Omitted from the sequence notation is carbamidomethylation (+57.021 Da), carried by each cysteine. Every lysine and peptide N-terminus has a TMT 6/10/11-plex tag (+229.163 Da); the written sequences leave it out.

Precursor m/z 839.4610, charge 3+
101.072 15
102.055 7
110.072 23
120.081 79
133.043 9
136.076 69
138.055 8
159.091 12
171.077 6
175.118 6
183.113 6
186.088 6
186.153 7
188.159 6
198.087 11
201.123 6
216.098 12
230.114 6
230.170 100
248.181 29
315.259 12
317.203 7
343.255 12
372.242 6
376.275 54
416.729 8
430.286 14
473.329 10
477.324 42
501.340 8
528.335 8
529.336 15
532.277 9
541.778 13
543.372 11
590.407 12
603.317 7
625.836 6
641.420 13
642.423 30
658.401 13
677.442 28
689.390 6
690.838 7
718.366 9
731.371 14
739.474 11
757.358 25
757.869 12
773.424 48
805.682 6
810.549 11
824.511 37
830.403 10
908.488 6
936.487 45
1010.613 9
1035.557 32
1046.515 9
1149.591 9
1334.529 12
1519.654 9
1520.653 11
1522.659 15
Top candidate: SLLDDYVNTQGASVFSLTK - 0.99
Formula: C107[13C]8H184N24[15N]2O36 | Matched intensity: 61% | Measured neutral mass: 2515.361 Da | Residues whose order the peaks leave open: T9-A12, S13-V14
Annotation:
m/z 376.275: y1
m/z 477.324: y2
m/z 590.407: y3
m/z 677.442: y4
m/z 824.511: y5
m/z 1010.613: y7
m/z 317.203: b1
m/z 430.286: b2
m/z 543.372: b3
m/z 658.401: b4
m/z 773.424: b5
m/z 936.487: b6
m/z 1035.557: b7
m/z 1149.591: b8
m/z 908.488: a6
m/z 183.113: internal SL-H2O
m/z 186.088: internal QG
m/z 198.087: internal NT-H2O
m/z 201.123: internal SL
m/z 216.098: internal NT
m/z 230.114: internal TQ
m/z 101.072: immonium Q
m/z 120.081: immonium F
m/z 136.076: immonium Y
m/z 230.170: whole tag

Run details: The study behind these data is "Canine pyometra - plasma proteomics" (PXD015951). The sample material stems from Canis lupus familiaris. Lithium-heparin plasma; BCA, reduction (DTT), alkylation (IAA), acetone precipitation, trypsin digestion; TMT sixplex labelling with pooled internal standard at 126; nanoLC C18 50 cm, 120 min gradient; Q Exactive Plus DDA Top8 positive mode, HCD. Conditions of this sample: material: blood plasma. The protease here was trypsin. The experiment used Q Exactive Plus as its mass spectrometer.